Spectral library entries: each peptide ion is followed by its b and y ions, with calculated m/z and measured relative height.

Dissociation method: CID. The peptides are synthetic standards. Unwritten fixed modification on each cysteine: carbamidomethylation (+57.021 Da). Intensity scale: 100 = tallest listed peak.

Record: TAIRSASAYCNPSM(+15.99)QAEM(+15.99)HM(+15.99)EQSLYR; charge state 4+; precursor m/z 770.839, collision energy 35
226.137/1 [y3++]
265.158/1 [b5++]
286.176/1 [b3]
338.182/1 [y2]
344.193/1 [b7++]
379.711/3 [b8++]
398.203/1 [y6++]
442.277/2 [b4]
451.266/2 [y3]
452.529/3 [y10+++]
461.243/6 [b9++]
476.208/2 [y11+++]
529.309/2 [b5]
538.298/2 [y4]
540.251/2 [y8++]
541.258/11 [b10++]
596.917/2 [y14+++]
598.280/15 [b11++]
600.346/4 [b6]
613.768/3 [y9++]
629.267/36 [y15+++]
646.806/3 [b12++]
666.357/5 [y5]
667.282/19 [y16+++]
678.290/9 [y10++]
687.378/3 [b7]
690.322/3 [b13++]
713.640/7 [b19+++]
713.808/7 [y11++]
720.625/18 [y17+++]
758.416/18 [b8]
763.840/2 [b14++]
774.980/1 [y18+++]
795.400/2 [y6]
798.659/2 [y19+++]
805.666/1 [b21+++]
827.669/2 [y20+++]
827.869/2 [b15++]
848.352/2 [b22+++]
851.349/13 [y21+++]
851.355/13 [y13++]
863.388/4 [b16++]
877.363/2 [b23+++]
880.359/1 [y22+++]
894.871/7 [y14++]
915.057/1 [b24+++]
921.479/16 [b9]
927.909/2 [b17++]
932.393/2 [y23+++]
942.435/3 [y7]
943.398/100 [y15++]
969.412/3 [b25+++]
970.088/8 [y24+++]
1000.419/39 [y16++]
1001.427/17 [b18++]
1079.494/1 [y8]
1080.434/18 [y17++]
1081.510/12 [b10]
1143.474/1 [b20++]
1195.552/13 [b11]
1197.484/3 [y19++]
1226.529/1 [y9]
1276.519/1 [y21++]
1292.605/1 [b12]
1315.541/1 [b23++]
1320.035/1 [y22++]
1355.572/1 [y10]
1372.083/1 [b24++]
1426.609/1 [y11]

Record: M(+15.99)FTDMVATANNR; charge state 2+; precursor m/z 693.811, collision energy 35
289.162/4 [y2]
295.111/15 [b2]
373.201/1 [y7++]
396.159/7 [b3]
403.205/31 [y3]
438.721/2 [y8++]
474.242/36 [y4]
496.235/2 [y9++]
511.186/9 [b4]
575.290/56 [y5]
620.293/6 [y11++]
642.226/21 [b5]
646.327/100 [y6]
741.295/48 [b6]
745.395/42 [y7]
812.332/34 [b7]
876.436/13 [y8]
913.379/19 [b8]
984.417/12 [b9]
991.463/19 [y9]
1092.510/21 [y10]
1098.459/4 [b10]
1212.502/2 [b11]
1239.579/4 [y11]

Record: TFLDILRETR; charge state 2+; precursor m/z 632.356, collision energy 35
249.123/7 [b2]
276.167/68 [y2]
337.701/1 [y5++]
362.207/1 [b3]
394.243/78 [y6++]
405.209/5 [y3]
430.255/1 [b7++]
451.756/4 [y7++]
477.234/6 [b4]
494.777/1 [b8++]
508.298/6 [y8++]
545.301/4 [b9++]
561.310/2 [y4]
581.833/2 [y9++]
590.318/3 [b5]
674.394/2 [y5]
703.403/1 [b6]
787.478/3 [y6]
859.504/9 [b7]
902.505/3 [y7]
988.546/100 [b8]
1015.589/1 [y8]
1089.594/10 [b9]

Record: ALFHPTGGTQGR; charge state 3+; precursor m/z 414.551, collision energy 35
175.119/1 [y1]
180.603/1 [y3++]
185.128/11 [b2]
231.127/1 [y4++]
232.140/1 [y2]
235.132/1 [b4++]
259.638/1 [y5++]
283.658/1 [b5++]
288.148/1 [y6++]
332.197/1 [b3]
334.182/1 [b6++]
360.199/1 [y3]
362.692/1 [b7++]
387.199/3 [y8++]
391.203/1 [b8++]
441.727/1 [b9++]
455.728/2 [y9++]
461.247/1 [y4]
469.256/1 [b4]
505.756/1 [b10++]
518.268/1 [y5]
529.262/100 [y10++]
534.267/1 [b11++]
566.309/1 [b5]
575.290/1 [y6]
585.804/3 [y11++]
667.356/1 [b6]
676.337/1 [y7]
724.378/1 [b7]
773.390/3 [y8]
781.399/1 [b8]
882.447/1 [b9]

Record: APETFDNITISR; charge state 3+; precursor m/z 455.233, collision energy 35
169.097/8 [b2]
175.119/11 [y1]
188.121/3 [y3++]
238.645/22 [y4++]
262.151/14 [y2]
295.187/3 [y5++]
298.140/4 [b3]
352.208/5 [y6++]
375.235/37 [y3]
399.187/3 [b4]
476.283/100 [y4]
483.256/6 [y8++]
533.780/6 [y9++]
546.256/7 [b5]
589.367/19 [y5]
598.301/2 [y10++]
646.828/2 [y11++]
661.283/2 [b6]
703.410/1 [y6]
775.326/12 [b7]
818.437/2 [y7]
888.410/7 [b8]
989.457/1 [b9]

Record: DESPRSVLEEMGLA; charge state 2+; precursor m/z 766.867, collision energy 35
245.077/1 [b2]
260.160/1 [y3]
332.109/1 [b3]
386.185/1 [b7++]
391.201/1 [y4]
429.162/1 [b4]
507.249/1 [b9++]
520.244/2 [y5]
571.770/1 [b10++]
585.263/1 [b5]
601.316/4 [y11++]
637.290/3 [b11++]
644.832/2 [y12++]
649.286/3 [y6]
665.801/25 [b12++]
709.353/23 [y13++]
722.343/100 [b13++]
771.363/1 [b7]
861.439/2 [y8]
884.447/2 [b8]
948.471/1 [y9]
1013.490/3 [b9]
1104.572/1 [y10]
1142.532/2 [b10]
1201.625/1 [y11]
1273.573/2 [b11]
1288.657/1 [y12]
1330.594/4 [b12]
1443.678/1 [b13]

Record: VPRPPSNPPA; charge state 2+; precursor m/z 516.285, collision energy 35
187.108/16 [y2]
197.128/1 [b2]
274.171/1 [b5++]
284.160/91 [y3]
317.687/1 [b6++]
353.230/7 [b3]
374.709/3 [b7++]
398.203/4 [y4]
418.225/1 [y8++]
423.235/34 [b8++]
450.282/1 [b4]
466.751/14 [y9++]
471.761/38 [b9++]
485.235/2 [y5]
547.335/1 [b5]
582.288/1 [y6]
634.367/2 [b6]
679.341/9 [y7]
748.410/100 [b7]
835.442/3 [y8]
845.463/2 [b8]
932.495/1 [y9]
942.516/1 [b9]

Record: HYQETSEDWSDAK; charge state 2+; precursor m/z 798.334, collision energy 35
218.150/1 [y2]
301.130/77 [b2]
333.177/9 [y3]
361.161/1 [y6++]
420.209/14 [y4]
425.682/1 [y7++]
429.188/9 [b3]
438.180/1 [b7++]
469.199/1 [y8++]
519.722/1 [y9++]
558.231/26 [b4]
584.244/1 [y10++]
588.733/8 [b9++]
606.288/99 [y5]
632.249/2 [b10++]
648.273/1 [y11++]
659.278/13 [b5]
689.763/2 [b11++]
721.315/37 [y6]
725.281/3 [b12++]
729.805/12 [y12++]
746.310/8 [b6]
850.358/14 [y7]
875.353/18 [b7]
937.390/39 [y8]
990.380/95 [b8]
1038.438/61 [y9]
1167.480/72 [y10]
1176.459/18 [b9]
1263.491/8 [b10]
1295.539/100 [y11]
1378.518/62 [b11]
1449.555/20 [b12]
1458.602/44 [y12]

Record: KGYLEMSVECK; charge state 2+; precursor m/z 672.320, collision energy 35
307.143/53 [y2]
349.187/5 [b3]
377.167/1 [y6++]
405.197/1 [b7++]
436.186/10 [y3]
441.688/1 [y7++]
462.271/15 [b4]
498.230/1 [y8++]
519.252/1 [b9++]
535.254/11 [y4]
579.762/2 [y9++]
591.314/18 [b5]
599.268/4 [b10++]
608.273/4 [y10++]
622.286/31 [y5]
722.354/16 [b6]
753.327/42 [y6]
809.386/8 [b7]
882.370/51 [y7]
908.455/27 [b8]
995.454/25 [y8]
1037.497/100 [b9]
1158.517/14 [y9]
1197.528/21 [b10]
1215.538/80 [y10]

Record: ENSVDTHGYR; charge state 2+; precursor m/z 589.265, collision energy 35
175.119/17 [y1]
244.093/13 [b2]
317.159/10 [y5++]
331.125/6 [b3]
338.182/11 [y2]
374.672/4 [y6++]
395.204/59 [y3]
420.678/1 [b8++]
424.206/12 [y7++]
430.193/1 [b4]
467.723/86 [y8++]
502.209/3 [b9++]
524.744/54 [y9++]
532.263/49 [y4]
545.220/11 [b5]
633.310/64 [y5]
646.268/2 [b6]
748.337/100 [y6]
783.327/16 [b7]
840.348/2 [b8]
847.406/39 [y7]
934.438/46 [y8]
1003.412/27 [b9]
1048.481/2 [y9]

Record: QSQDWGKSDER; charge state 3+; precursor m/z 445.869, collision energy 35
175.119/59 [y1]
210.098/1 [y3++]
216.098/2 [b2]
253.614/5 [y4++]
304.162/100 [y2]
317.661/6 [y5++]
344.156/1 [b3]
346.172/65 [y6++]
415.693/3 [b7++]
419.188/9 [y3]
439.212/65 [y7++]
459.183/7 [b4]
459.209/7 [b8++]
496.725/71 [y8++]
506.221/16 [y4]
516.723/45 [b9++]
560.755/18 [y9++]
604.271/12 [y10++]
634.315/1 [y5]
645.263/1 [b5]
691.337/1 [y6]
702.284/1 [b6]
830.379/1 [b7]
877.416/1 [y7]